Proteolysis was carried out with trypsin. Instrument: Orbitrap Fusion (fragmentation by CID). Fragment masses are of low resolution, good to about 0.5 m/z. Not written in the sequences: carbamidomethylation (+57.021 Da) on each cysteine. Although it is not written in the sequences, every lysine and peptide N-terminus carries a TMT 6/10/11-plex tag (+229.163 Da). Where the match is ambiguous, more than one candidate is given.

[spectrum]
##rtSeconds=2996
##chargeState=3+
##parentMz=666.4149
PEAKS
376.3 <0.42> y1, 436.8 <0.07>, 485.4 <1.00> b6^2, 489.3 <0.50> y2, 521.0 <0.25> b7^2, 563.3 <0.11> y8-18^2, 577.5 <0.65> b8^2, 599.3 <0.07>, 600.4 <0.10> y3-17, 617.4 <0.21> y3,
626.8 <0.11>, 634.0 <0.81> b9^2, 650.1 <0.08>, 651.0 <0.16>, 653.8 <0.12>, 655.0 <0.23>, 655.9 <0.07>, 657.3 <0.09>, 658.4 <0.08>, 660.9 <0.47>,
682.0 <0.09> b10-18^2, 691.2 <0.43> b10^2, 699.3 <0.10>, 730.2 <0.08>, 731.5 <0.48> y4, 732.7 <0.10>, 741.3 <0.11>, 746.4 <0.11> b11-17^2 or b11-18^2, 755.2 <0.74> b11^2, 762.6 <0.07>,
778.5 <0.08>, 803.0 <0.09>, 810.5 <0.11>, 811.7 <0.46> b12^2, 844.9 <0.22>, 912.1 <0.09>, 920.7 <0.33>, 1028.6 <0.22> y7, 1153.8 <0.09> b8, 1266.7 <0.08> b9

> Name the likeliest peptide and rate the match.
LRQNLDALLNQLK (99%)

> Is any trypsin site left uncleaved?
n = 1; after R2.